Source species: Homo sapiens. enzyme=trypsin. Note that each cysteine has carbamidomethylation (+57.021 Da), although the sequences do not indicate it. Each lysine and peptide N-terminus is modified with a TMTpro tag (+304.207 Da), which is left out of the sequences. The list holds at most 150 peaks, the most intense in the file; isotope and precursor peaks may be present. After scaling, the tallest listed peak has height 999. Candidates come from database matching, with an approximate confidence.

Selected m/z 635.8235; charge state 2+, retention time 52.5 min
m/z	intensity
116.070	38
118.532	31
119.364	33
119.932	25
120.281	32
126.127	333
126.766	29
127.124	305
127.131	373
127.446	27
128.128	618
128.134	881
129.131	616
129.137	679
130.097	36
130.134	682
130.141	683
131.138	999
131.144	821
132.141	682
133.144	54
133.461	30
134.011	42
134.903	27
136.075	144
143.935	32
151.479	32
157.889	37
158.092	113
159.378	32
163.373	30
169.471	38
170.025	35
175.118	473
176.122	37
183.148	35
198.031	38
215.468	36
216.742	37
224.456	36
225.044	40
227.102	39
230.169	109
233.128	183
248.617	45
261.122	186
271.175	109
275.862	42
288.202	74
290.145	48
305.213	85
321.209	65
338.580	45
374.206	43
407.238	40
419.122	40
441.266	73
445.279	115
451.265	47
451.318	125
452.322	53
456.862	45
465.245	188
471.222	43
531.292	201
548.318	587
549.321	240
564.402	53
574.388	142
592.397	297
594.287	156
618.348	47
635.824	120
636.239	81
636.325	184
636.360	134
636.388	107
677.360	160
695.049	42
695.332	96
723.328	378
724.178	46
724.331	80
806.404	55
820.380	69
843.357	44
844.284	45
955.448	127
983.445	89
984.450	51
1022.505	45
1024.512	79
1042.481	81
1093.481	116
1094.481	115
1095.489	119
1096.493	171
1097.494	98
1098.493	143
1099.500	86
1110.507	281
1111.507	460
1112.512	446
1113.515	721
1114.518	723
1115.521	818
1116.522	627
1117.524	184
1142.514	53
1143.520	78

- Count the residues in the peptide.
  Residue count: 7.

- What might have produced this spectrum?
  CEEPYLR
Confidence: 99%
Alternative assignments: -

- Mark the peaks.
  175.118 is y1 | 288.202 is y2 | 451.265 is y3 | 548.318 is y4 | 677.360 is y5 | 806.404 is y6 | 465.245 is b1 | 594.287 is b2 | 723.328 is b3 | 820.380 is b4 | 983.445 is b5 | 158.092 is y1-NH3 | 271.175 is y2-NH3 | 531.292 is y4-NH3 | 695.332 is a3 | 955.448 is a5 | 635.824 is p^2 | 374.206 is int(PYL) | 136.075 is immonium Y | 305.213 is cleaved tag | 126.127 is reporter ion | 127.124 is reporter ion | 127.131 is reporter ion | 128.128 is reporter ion | 128.134 is reporter ion | 129.131 is reporter ion | 129.137 is reporter ion | 130.134 is reporter ion | 130.141 is reporter ion | 131.138 is reporter ion | 131.144 is reporter ion | 132.141 is reporter ion | 133.144 is reporter ion | 176.122 is y1 iso1 | 549.321 is y4 iso1 | 636.325 is p^2 iso1 | 724.331 is b3 iso1 | 984.450 is b5 iso1

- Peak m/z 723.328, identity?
  The signal at m/z 723.328 corresponds to b3, namely the first 3 residues (CEE), charge 1+.